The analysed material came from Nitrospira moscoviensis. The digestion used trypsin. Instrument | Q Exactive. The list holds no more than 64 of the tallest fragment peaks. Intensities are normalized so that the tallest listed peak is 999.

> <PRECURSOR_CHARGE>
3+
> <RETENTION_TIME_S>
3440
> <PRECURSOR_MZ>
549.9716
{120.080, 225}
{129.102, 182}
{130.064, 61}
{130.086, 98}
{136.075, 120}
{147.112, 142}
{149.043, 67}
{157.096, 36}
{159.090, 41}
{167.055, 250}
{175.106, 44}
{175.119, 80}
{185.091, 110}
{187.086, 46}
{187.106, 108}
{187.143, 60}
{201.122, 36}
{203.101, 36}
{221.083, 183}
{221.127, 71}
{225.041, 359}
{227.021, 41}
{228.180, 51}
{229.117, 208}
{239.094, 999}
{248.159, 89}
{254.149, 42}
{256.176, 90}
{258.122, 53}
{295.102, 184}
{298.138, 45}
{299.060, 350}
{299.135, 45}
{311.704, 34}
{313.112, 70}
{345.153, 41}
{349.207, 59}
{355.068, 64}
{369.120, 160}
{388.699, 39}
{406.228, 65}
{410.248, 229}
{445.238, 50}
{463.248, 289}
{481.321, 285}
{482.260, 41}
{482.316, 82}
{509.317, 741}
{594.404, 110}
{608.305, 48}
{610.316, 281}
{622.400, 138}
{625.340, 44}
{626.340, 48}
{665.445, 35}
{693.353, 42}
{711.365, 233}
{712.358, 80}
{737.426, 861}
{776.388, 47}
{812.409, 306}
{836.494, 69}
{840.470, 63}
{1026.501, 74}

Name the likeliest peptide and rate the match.
- RVPGVIDVTTFGGTTK: near certain, 99%

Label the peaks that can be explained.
{"b2-NH3 2+": 120.08, "y1-H2O": 129.10, "y1-NH3": 130.09, "y1": 147.11, "internal-GV": 157.10, "y3 2+": 175.11, "internal-TT-H2O": 185.09, "internal-VT": 201.12, "internal-TT": 203.10, "a2": 228.18, "internal-ID": 229.12, "y2": 248.16, "internal-VPG": 254.15, "b2": 256.18, "b6 2+": 311.70, "y3": 349.21, "y4": 406.23, "b4": 410.25, "y5-H2O": 445.24, "y5": 463.25, "a5": 481.32, "internal-PGVID": 482.26, "b5": 509.32, "a6": 594.40, "y6": 610.32, "b6": 622.40, "y7-H2O": 693.35, "y7": 711.37, "b7": 737.43, "y8": 812.41, "b8": 836.49, "y10": 1026.50}

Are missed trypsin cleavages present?
The peptide has 1, after R1.